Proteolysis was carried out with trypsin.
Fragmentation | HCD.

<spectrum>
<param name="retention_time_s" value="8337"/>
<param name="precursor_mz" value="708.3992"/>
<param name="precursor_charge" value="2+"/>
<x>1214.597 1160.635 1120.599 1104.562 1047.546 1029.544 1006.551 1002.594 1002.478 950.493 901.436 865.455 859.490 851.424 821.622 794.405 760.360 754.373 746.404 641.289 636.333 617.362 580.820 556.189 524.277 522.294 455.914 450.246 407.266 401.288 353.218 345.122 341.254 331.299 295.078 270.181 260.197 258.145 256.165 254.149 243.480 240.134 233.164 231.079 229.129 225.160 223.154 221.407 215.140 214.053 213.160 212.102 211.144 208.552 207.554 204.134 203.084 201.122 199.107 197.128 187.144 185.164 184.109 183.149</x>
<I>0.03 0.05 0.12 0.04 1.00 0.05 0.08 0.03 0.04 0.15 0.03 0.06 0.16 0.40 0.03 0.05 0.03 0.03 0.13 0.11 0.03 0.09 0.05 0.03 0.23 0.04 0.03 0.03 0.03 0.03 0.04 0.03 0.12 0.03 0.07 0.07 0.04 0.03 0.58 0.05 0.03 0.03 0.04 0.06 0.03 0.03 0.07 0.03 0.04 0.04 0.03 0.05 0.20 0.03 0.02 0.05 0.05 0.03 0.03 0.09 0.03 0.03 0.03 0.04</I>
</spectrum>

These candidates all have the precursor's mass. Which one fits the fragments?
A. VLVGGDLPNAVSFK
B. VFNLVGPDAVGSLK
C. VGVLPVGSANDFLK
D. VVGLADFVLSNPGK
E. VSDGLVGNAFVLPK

VGVLPVGSANDFLK, labeled C.

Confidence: 99%
Fragment matches: 183.149: internal LP-CO | 185.164: internal VL-CO | 197.128: internal PV | 211.144: internal LP | 213.160: internal VL | 254.149: internal PVG | 256.165: b3 | 260.197: y2 | 270.181: internal GVL | 407.266: y3 | 522.294: y4 | 524.277: y10^2 | 580.820: y11^2 | 636.333: y5 | 794.405: y7 | 851.424: y8 | 950.493: y9 | 1029.544: y10-H2O | 1047.546: y10 | 1160.635: y11